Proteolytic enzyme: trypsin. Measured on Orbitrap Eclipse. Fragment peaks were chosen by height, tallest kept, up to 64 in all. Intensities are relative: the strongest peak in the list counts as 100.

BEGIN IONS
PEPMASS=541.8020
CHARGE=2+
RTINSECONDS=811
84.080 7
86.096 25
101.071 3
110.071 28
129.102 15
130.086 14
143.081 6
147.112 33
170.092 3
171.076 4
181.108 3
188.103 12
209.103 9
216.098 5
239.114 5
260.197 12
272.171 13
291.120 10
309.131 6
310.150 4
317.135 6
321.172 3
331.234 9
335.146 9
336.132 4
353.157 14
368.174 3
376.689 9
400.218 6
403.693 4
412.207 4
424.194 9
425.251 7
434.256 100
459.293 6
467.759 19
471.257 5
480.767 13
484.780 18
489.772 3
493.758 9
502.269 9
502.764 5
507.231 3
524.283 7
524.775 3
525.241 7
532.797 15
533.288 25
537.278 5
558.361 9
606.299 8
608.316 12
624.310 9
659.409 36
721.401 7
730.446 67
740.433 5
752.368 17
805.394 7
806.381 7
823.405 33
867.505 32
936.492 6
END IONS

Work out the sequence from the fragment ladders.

Precursor m/z 541.8020, charge 2+, neutral mass 1081.589 Da.

y ions read from the C-terminal end; the starting point is water plus a proton (19.018):
y1 147.112: +128.094 = K
y2 260.197: +113.085 = L/I
y3 331.234: +71.037 = A
y4 459.293: +128.059 = Q
y5 558.361: +99.068 = V
y6 659.409: +101.048 = T
y7 730.446: +71.037 = A
y8 867.505: +137.059 = H
Gap between the last y ion and the whole peptide (MH+): 215.09 = a gap that fits N + T, or Q + S (order open)

b series, N-terminal residue first, counted from a proton (1.007):
b2 216.098: +215.091 = a gap that fits N + T, or Q + S (order open)
b3 353.157: +137.059 = H
b4 424.194: +71.037 = A
b5 525.241: +101.047 = T
b6 624.310: +99.069 = V
b7 752.368: +128.058 = Q
b8 823.405: +71.037 = A
b9 936.492: +113.087 = L/I
From the final b ion to the whole peptide (MH+ minus water): 128.09 = K

Combined: <gap 215.091>HATVQALK. These steps give only the mass of each gap. Each L may be isoleucine.

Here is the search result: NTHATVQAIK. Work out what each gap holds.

- NT: calculated 215.091, observed 215.091
Whole peptide: calculated 1081.588 Da, measured 1081.589.

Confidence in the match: 99%
Assigned peaks: y1+ 147.112, y2+ 260.197, y3+ 331.234, y4+ 459.293, y5+ 558.361, y6+ 659.409, y7+ 730.446, y8+ 867.505, y8++ 434.256, y9++ 484.780, b2+ 216.098, b3+ 353.157, b4+ 424.194, b5+ 525.241, b6+ 624.310, b7+ 752.368, b7++ 376.689, b8+ 823.405, b8++ 412.207, b9+ 936.492, y1-H2O+ 129.102, y1-NH3+ 130.086, y8-H2O++ 425.251, b3-H2O+ 335.146, b3-NH3+ 336.132, b5-H2O+ 507.231, b6-H2O+ 606.299, b7-NH3++ 368.174, b8-H2O+ 805.394, b8-NH3+ 806.381, b8-NH3++ 403.693, a2+ 188.103, precursor-H2O++ 532.797, precursor-NH3++ 533.288, HA-CO internal 181.108, HA internal 209.103, TH internal 239.114, THA internal 310.150, ATVQ internal 400.218, K-NH3 immonium 84.080, L/I immonium 86.096, Q immonium 101.071, H immonium 110.071